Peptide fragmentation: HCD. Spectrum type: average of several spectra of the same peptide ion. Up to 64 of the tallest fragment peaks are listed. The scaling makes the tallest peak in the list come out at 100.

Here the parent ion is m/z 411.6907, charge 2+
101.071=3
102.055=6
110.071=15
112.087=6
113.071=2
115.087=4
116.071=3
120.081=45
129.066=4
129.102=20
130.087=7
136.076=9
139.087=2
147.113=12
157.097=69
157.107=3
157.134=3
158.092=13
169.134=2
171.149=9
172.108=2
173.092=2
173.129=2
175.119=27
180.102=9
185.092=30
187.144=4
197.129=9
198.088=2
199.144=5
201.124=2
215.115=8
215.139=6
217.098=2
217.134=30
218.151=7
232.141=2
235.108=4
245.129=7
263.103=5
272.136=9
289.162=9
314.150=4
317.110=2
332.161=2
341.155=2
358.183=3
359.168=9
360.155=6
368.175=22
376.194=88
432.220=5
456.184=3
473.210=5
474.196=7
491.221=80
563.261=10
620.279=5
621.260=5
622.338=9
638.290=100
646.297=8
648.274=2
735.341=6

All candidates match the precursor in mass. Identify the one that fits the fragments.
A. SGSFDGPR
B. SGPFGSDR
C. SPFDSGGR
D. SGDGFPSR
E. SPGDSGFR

Select C (SPFDSGGR). The matched b and y ions number 4 for A, 4 for B, 10 for C, 5 for D and 6 for E.

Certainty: 0.99
What each peak is: 638.290 y6, 376.194 y4, 491.221 y5, 157.097 a2, 120.081 imm. F, 185.092 b2, 217.134 internal-PF-28, 175.119 y1, 368.175 y7(2+), 158.092 y1-17, 359.168 y4-17, 289.162 y3, 272.136 y3-17, 215.115 y2-17, 245.129 internal-PF, 474.196 y5-17, 360.155 internal-PFD, 112.087 imm. R-17, 735.341 y7, 263.103 internal-FD, 473.210 y5-18, 621.260 y6-17, 620.279 y6-18, 235.108 internal-FD-28, 314.150 b3-18, 358.183 y4-18, 157.107 y1-18, 332.161 b3, 232.141 y2, 317.110 internal-DSGG